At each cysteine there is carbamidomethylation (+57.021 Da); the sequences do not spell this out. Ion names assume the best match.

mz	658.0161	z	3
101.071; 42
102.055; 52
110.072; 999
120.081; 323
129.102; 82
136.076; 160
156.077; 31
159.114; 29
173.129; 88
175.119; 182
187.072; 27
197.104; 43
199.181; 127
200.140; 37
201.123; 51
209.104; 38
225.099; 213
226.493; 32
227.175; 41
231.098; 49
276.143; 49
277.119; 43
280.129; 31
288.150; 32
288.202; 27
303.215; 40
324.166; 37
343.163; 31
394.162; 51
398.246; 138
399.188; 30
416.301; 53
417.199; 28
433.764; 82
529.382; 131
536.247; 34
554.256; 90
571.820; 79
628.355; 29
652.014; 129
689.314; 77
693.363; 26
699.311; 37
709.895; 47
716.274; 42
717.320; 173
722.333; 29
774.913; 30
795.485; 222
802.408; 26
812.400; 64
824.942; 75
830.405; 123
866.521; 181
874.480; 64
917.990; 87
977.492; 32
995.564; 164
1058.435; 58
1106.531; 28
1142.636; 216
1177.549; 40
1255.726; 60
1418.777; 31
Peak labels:
m/z 110.072: imm. H
m/z 120.081: imm. F
m/z 795.485: y6
m/z 1142.636: y9
m/z 225.099: b2
m/z 175.119: y1
m/z 866.521: y7
m/z 717.320: b6
m/z 995.564: y8
m/z 136.076: imm. Y
m/z 398.246: y6^2+
m/z 529.382: y4
m/z 652.014: parent-H2O^3+
m/z 199.181: internal II-CO
m/z 830.405: b7
m/z 554.256: b5
m/z 173.129: internal VT-CO
m/z 917.990: y15^2+
m/z 433.764: y7^2+
m/z 571.820: y9^2+
m/z 824.942: y13^2+
m/z 812.400: b7-H2O
m/z 874.480: y14^2+
m/z 1255.726: y10
m/z 416.301: y3
m/z 102.055: imm. E
m/z 201.123: internal VT
m/z 394.162: internal TEY
m/z 231.098: internal TE
m/z 709.895: y11^2+
m/z 197.104: a2
m/z 277.119: internal FE
m/z 227.175: internal II
m/z 1177.549: b10
m/z 303.215: y2
m/z 209.104: internal AH
m/z 324.166: b3
m/z 200.140: y3-NH3^2+
m/z 699.311: b6-H2O
m/z 536.247: b5-H2O
m/z 1418.777: y11
m/z 722.333: b12^2+
m/z 628.355: y10^2+
m/z 417.199: internal SVTE
m/z 802.408: a7
Peptide: HSVTEYIFEAHEIIKR
Match probability: 0.99
Mods: none; Calculated monoisotopic mass: 1971.0214 Da; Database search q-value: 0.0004

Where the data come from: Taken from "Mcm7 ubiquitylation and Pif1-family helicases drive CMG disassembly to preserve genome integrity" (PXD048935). The material is from Saccharomyces cerevisiae. The sample: strain: W303 background; material: cell extract immunoprecipitate; time: mid S-phase; extract: IgG immunoprecipitation, gel lane cut into 40 slices. Cleavage enzyme: trypsin. Spectra were acquired on Orbitrap Exploris 480.